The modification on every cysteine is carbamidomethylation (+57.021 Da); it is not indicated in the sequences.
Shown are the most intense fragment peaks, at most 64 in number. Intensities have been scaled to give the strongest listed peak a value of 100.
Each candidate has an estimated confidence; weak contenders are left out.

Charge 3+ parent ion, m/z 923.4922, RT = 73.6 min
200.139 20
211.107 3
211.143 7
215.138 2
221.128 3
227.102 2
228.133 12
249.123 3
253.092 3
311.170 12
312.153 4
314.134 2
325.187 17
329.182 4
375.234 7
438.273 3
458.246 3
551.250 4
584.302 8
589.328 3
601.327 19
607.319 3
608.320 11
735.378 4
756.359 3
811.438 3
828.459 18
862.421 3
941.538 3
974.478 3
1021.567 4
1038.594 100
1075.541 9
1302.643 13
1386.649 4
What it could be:
1) NLTFLYLDHNALESVPLNLPESLR	0.90
Calculated monoisotopic mass: 2767.4545 Da | Precursor error: +0.1 ppm | Source protein: Mimecan (OGN, P20774) | Residues: 214-237 | Species: Homo sapiens | Precursor neutral mass: 2767.455 Da | Specificity: one end was not made by the enzyme
Peak identities: 200.139 a2+ | 211.107 b2-NH3+ | 211.143 int PL | 215.138 int LT | 221.128 int TF-CO | 227.102 int PE | 228.133 b2+ | 249.123 int TF | 253.092 int DH | 311.170 b3-H2O+ | 312.153 b3-NH3+ | 314.134 int PES | 325.187 int PLN | 329.182 b3+ | 375.234 y3+ | 438.273 int PLNL | 584.302 y5-NH3+ | 589.328 b5+ | 601.327 y5+ | 828.459 y7+ | 941.538 y8+ | 1021.567 y9-NH3+ | 1038.594 y9+ | 1302.643 b11+

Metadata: The sample analysed here came from Homo sapiens. Experimental condition: material: skin, inner arm (sun-protected). Digest: trypsin. Acquired on LTQ Orbitrap Velos.